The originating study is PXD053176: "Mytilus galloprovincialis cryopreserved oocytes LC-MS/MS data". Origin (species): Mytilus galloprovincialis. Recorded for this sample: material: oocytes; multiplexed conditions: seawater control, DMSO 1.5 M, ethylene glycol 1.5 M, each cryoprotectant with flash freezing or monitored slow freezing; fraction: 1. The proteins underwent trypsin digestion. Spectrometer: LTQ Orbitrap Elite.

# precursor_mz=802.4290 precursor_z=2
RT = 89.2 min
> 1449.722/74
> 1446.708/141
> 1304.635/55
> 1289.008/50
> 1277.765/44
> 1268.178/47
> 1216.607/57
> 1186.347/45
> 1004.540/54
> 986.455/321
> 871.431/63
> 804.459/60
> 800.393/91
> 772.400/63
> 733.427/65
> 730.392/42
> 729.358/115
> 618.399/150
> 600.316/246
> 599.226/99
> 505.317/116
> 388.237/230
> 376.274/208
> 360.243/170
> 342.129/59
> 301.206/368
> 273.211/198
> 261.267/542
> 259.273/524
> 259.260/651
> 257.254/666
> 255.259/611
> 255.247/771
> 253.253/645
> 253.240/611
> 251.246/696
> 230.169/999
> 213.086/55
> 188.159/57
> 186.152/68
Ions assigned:
m/z 376.274: y1 +K[TMT6plex]
m/z 505.317: y2 +E
m/z 618.399: y3 +I
m/z 733.427: y4 +D
m/z 804.459: y5 +A
m/z 1004.540: y7 +EA
m/z 301.206: b1 +[TMT6plex]-A
m/z 388.237: b2 +S
m/z 600.316: b4 +PD
m/z 729.358: b5 +E
m/z 800.393: b6 +A
m/z 871.431: b7 +A
m/z 986.455: b8 +D
m/z 273.211: a1
m/z 360.243: a2
m/z 772.400: a6
m/z 342.129: internal PDE
m/z 599.226: internal PDEAAD
m/z 230.169: cleaved tag
Likeliest peptide: [TMT6plex]-ASPDEAADIEK[TMT6plex] (99%)
Modifications: a TMT 6/10/11-plex tag on the N-terminus and a TMT 6/10/11-plex tag on K11 | Monoisotopic mass: 1602.8507 Da | Mass error: -4.5 ppm | Bond coverage: 9 of 10 | Source protein: Palmitoyltransferase (MGAL_10B076720, A0A8B6H590) | Residues: 114-124 | Observed mass: 1602.843 Da